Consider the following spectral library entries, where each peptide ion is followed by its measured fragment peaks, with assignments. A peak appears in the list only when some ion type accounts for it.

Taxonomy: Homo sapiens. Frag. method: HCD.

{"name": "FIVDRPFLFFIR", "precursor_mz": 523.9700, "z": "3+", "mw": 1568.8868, "mass": [112.0874, 120.0810, 158.0925, 175.1189, 217.1333, 233.1647, 245.1281, 261.1598, 271.1768, 295.1434, 358.2141, 371.2034, 418.2441, 435.2740, 486.2719, 539.8144, 548.3271, 582.3387, 605.8407, 606.3406, 655.3740, 695.4221, 711.9142, 728.4071, 842.4856, 875.4746, 939.5455, 1193.6456], "ab": [3, 100, 4, 21, 5, 38, 6, 5, 3, 1, 2, 8, 2, 1, 1, 5, 15, 5, 3, 4, 36, 8, 8, 3, 4, 6, 21, 1], "ion": ["R-NH3 immonium", "F immonium", "y1-NH3", "y1", "int. PF-CO", "a2", "int. PF", "b2", "y2-NH3", "int. FF", "int. PFL", "int. VDR", "y3-NH3", "y3", "b8-NH3(2+)", "y8-NH3(2+)", "y8(2+)", "y4", "y9(2+)", "y9(2+) M+1", "y10(2+)", "y5", "y11(2+)", "b6", "y6", "b7", "y7", "y9-NH3"]}
Estimated confidence: 0.99

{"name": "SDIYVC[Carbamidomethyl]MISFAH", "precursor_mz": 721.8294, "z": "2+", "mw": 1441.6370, "mass": [110.0716, 120.0810, 136.0758, 156.0766, 175.0719, 201.1234, 203.0663, 227.1163, 229.1185, 235.1436, 249.1607, 263.1394, 277.1554, 288.1564, 316.1500, 405.1609, 461.2119, 479.2152, 865.3618, 964.4321, 1127.4919], "ab": [33, 68, 83, 52, 10, 36, 35, 10, 8, 16, 30, 13, 31, 10, 100, 12, 37, 10, 70, 50, 13], "ion": ["H immonium", "F immonium", "Y immonium", "y1", "a2", "int. IS", "b2", "y2", "int. DI", "int. YV-CO", "int. IY-CO", "int. YV", "int. IY", "a3", "b3", "int. C[Carbamidomethyl]MI", "y4", "b4", "y7", "y8", "y9"]}
Estimated confidence: 0.99

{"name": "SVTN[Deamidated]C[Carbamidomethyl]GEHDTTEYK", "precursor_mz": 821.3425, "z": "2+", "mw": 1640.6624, "mass": [129.1024, 130.0866, 136.0763, 147.1134, 159.1125, 187.1086, 288.1572, 310.1759, 611.7401, 620.2493, 641.3170, 677.7654, 756.3430, 893.4100, 1079.4617, 1332.5186, 1354.5255], "ab": [61, 24, 34, 44, 95, 69, 14, 82, 20, 100, 19, 73, 51, 46, 46, 22, 23], "ion": ["y1-H2O", "y1-NH3", "Y immonium", "y1", "a2", "b2", "b3", "y2", "y10-NH3(2+)", "y10(2+)", "y5", "y11(2+)", "y6", "y7", "y9", "b12", "y11"]}
Estimated confidence: 0.99